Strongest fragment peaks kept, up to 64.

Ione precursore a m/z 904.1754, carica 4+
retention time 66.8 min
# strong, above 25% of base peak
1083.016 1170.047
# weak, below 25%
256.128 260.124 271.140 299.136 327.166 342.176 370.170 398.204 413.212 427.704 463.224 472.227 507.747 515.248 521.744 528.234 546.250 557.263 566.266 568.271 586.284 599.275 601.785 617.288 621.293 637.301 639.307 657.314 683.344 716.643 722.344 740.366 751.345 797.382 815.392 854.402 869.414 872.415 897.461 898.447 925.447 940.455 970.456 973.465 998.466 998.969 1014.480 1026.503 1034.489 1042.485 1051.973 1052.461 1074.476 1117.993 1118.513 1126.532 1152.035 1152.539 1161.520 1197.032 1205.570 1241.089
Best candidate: STAPSAAASASASAAASSPAGGGAEALELLEHCGVCRER, 60%
Ions assigned:
| m/z | ion |
|---|---|
| 260.124 | b3 |
| 515.248 | b6 |
| 546.250 | y4-17 |
| 568.271 | b7-18 |
| 586.284 | b7 |
| 639.307 | b8-18 |
| 657.314 | b8 |
| 722.344 | y12^2 |
| 797.382 | b10-18 |
| 815.392 | b10 |
| 973.465 | b12 |
| 1026.503 | y20-18^2 |
| 1042.485 | b13-18 |

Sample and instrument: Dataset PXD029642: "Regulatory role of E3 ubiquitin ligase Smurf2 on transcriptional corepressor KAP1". Derived from Homo sapiens. Conditions of this sample: strain: HEK293T; material: cells; genotype: FLAG-KAP1 overexpression. Proteins were subjected to digestion with trypsin. Run on Q Exactive, fragmented with HCD.